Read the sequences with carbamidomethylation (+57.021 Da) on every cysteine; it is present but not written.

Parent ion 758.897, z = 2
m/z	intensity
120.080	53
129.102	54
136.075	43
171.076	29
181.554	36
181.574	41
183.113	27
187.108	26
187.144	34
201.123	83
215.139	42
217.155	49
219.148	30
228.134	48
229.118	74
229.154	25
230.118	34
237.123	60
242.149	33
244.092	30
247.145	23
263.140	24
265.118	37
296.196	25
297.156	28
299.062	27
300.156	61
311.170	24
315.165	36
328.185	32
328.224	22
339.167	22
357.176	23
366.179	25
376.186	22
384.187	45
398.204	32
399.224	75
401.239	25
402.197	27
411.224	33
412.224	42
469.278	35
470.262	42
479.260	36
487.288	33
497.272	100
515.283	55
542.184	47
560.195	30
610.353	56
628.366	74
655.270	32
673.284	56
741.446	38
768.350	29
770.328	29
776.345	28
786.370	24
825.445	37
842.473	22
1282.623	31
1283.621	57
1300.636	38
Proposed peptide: AGVSSIILNEDNSVV
Certainty: 0.99
Chemical formula: C64H109N17O25; Monoisotopic mass: 1515.7781 Da; Share of listed intensity explained: 34%; Bond coverage: 7 of 14; Species: Homo sapiens; Stretches of unproven order: A1-V3, N9-S13
Marked peaks:
- 217.155: y2
- 228.134: b3
- 297.156: b4-18
- 315.165: b4
- 339.167: int LNE-18
- 357.176: int LNE
- 384.187: b5-18
- 401.239: int SSII
- 402.197: b5
- 470.262: int ILNE
- 487.288: a6
- 497.272: b6-18
- 515.283: b6
- 610.353: b7-18
- 628.366: b7
- 741.446: b8
- 776.345: y7
- 1282.623: b13-18
- 1283.621: b13-17
- 1300.636: b13

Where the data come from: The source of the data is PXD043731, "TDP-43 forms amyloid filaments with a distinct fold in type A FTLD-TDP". The sample analysed here came from Homo sapiens. The protein sample was treated with chymotrypsin for digestion. Recorded with HCD fragmentation (instrument: Orbitrap Eclipse).